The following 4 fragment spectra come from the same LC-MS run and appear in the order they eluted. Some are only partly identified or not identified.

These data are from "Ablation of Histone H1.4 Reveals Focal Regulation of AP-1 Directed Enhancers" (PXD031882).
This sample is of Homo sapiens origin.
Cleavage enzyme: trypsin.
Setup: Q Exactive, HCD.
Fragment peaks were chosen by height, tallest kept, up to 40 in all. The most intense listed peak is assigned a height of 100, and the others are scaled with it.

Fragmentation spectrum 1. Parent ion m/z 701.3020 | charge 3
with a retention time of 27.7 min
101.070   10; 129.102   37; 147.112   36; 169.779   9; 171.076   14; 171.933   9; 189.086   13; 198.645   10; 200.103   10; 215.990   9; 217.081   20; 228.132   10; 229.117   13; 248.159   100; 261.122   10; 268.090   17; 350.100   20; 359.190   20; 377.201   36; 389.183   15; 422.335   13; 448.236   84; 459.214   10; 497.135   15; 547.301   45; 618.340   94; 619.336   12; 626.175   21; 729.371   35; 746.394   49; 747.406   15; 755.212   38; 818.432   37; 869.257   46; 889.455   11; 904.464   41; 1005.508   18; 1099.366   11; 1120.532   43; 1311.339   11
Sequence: SDM[+15.9949]M[+15.9949]EENIDTSAQAVAETK
Estimated confidence: 99%
Not ruled out: none
Modified residues: oxidation on M3 and oxidation on M4
Calculated mass: 2100.8827 Da
Precursor mass error: +0.7 ppm
Share of listed intensity explained: 81%
Cleavages seen: 15 of 18
Order taken from the database: S1-M3, S11-A12
Peaks accounted for:
101.07: imm(Q)
129.10: y1-H2O
147.11: y1
171.08: internal TS-H2O
189.09: internal TS
200.10: internal AQ
217.08: internal DT
228.13: internal NI
229.12: internal ID
248.16: y2
350.10: b3
359.19: y3-H2O
377.20: y3
448.24: y4
497.14: b4
547.30: y5
618.34: y6
626.18: b5
729.37: y7-NH3
746.39: y7
755.21: b6
869.26: b7
904.46: y9
1005.51: y10
1120.53: y11

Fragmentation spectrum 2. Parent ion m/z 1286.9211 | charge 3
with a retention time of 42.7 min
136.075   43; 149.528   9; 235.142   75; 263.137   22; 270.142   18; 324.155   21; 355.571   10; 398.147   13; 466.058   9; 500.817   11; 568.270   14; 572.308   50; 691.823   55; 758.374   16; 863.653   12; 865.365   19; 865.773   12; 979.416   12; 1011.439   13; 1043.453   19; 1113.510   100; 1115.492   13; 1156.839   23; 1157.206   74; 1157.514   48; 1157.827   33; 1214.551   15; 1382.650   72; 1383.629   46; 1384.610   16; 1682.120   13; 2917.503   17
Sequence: YVEPPEM[+15.9949]IGPMRPEQFSDEVEPATPEEGEPATQR
Estimated confidence: 30%
Not ruled out: YVEPPEMIGPM[+15.9949]RPEQFSDEVEPATPEEGEPATQR (25%)
The fragments leave the site open.
Peaks accounted for under the best match:
136.08: imm(Y)
235.14: a2
263.14: b2
270.14: internal PAT
324.16: internal EPP
568.27: b5-H2O
572.31: y5
691.82: y13²⁺
758.37: y7
1113.51: y10
1214.55: y11
1382.65: y13

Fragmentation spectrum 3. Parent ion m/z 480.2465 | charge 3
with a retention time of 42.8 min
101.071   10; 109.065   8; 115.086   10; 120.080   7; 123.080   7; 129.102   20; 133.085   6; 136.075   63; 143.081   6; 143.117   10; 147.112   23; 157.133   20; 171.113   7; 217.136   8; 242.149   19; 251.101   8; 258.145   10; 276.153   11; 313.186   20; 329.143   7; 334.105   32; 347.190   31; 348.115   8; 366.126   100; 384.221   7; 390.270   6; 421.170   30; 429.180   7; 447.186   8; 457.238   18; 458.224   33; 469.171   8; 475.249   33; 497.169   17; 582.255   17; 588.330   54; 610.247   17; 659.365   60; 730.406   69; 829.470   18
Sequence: YSDMIVAAIQAEK
Estimated confidence: 99%
Not ruled out: none
Modified residues: none
Calculated mass: 1437.7174 Da
Precursor mass error: +0.2 ppm
Share of listed intensity explained: 88%
Cleavages seen: 11 of 12
Order taken from the database: Y1-S2
Peaks accounted for:
101.07: imm(Q)
115.09: internal AA-CO
129.10: y1-H2O
136.08: imm(Y)
143.08: internal AA
143.12: internal VA-CO
147.11: y1
171.11: internal VA
242.15: internal IQ
251.10: b2
258.15: y2-H2O
276.15: y2
313.19: internal AIQ
329.14: internal QAE
334.11: internal SDM
347.19: y3
348.12: b3-H2O
366.13: b3
384.22: internal AAIQ
447.19: internal SDMI
457.24: y4-H2O
458.22: y4-NH3
469.17: a4
475.25: y4
497.17: b4
582.26: a5
588.33: y5
610.25: b5
659.37: y6
730.41: y7
829.47: y8

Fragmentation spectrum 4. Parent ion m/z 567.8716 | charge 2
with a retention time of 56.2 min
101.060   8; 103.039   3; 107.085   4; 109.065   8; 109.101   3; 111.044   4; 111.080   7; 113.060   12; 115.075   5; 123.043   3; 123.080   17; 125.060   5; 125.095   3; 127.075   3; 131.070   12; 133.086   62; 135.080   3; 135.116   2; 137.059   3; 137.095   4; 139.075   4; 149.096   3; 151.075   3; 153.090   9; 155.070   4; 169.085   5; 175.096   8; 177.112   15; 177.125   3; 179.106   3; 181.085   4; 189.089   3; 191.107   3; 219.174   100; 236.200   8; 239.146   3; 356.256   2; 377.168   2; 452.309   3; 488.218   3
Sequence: unknown